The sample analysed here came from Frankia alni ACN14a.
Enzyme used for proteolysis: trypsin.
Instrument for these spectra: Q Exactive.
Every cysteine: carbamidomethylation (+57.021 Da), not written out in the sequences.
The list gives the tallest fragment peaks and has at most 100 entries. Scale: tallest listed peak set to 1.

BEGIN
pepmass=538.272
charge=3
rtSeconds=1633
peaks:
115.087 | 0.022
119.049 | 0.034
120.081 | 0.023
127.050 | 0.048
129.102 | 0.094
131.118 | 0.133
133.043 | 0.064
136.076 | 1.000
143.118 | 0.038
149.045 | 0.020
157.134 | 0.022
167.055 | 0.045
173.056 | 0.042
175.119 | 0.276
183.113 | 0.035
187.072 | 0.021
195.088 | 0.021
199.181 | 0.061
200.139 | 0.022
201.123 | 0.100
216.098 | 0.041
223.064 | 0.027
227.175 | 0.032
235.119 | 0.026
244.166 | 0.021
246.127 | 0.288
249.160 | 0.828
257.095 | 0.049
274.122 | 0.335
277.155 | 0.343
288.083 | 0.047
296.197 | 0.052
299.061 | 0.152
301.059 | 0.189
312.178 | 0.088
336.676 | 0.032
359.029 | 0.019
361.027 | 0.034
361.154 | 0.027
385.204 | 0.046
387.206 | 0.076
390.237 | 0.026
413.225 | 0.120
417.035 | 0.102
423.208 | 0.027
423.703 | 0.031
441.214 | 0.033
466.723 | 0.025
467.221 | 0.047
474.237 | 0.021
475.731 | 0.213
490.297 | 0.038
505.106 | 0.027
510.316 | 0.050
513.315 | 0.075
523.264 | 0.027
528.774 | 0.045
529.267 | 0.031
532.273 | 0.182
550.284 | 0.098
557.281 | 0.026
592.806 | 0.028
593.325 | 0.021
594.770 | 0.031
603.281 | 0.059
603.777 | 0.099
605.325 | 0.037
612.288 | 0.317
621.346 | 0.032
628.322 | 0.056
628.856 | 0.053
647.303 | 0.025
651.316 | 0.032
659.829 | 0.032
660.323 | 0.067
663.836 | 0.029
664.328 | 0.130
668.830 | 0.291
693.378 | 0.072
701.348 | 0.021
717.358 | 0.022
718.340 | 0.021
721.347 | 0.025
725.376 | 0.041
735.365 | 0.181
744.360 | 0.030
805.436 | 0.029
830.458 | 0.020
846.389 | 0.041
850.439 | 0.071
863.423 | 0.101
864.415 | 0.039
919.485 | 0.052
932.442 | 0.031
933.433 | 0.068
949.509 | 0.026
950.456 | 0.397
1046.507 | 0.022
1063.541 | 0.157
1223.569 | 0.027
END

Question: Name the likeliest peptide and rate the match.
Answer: YLLCISQANHTHR
How sure: near certain, 99%
Alternative assignments: none close

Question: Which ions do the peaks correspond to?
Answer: y1 +R at 175.12, y2 +H at 312.18, y3 +T at 413.23, y4 +H at 550.28, y5 +N at 664.33, y6 +A at 735.37, y7 +Q at 863.42, y8 +S at 950.46, y8^2 at 475.73, y9^2 +I at 532.27, y10 +C at 1223.57, y10^2 at 612.29, y11^2 +L at 668.83, y12^2 +L at 725.38, b2 +YL at 277.16, b3 +L at 390.24, b11^2 at 651.32, y5-NH3 at 647.30, y6-H2O at 717.36, y6-NH3 at 718.34, y7-NH3 at 846.39, y7-H2O^2 at 423.21, y7-NH3^2 at 423.70, y8-NH3 at 933.43, y8-H2O^2 at 466.72, y8-NH3^2 at 467.22, y9-H2O^2 at 523.26, y10-H2O^2 at 603.28, y10-NH3^2 at 603.78, y11-H2O^2 at 659.83, y11-NH3^2 at 660.32, b9-NH3 at 1046.51, a2 at 249.16, internal IS-H2O at 183.11, internal LL-CO at 199.18, internal IS at 201.12, internal SQ at 216.10, internal LL at 227.18, internal LC-CO at 246.13, internal LC at 274.12, internal CIS at 361.15, internal LLC at 387.21, internal LCIS at 474.24, imm(C(cam)) at 133.04, imm(Y) at 136.08

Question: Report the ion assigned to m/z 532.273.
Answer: m/z 532.273 = y9^2; the last 9 residues (ISQANHTHR), charge 2+.

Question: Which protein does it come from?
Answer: Oxidoreductase (FRAAL4380, Q0RHK4), residues 48 to 60.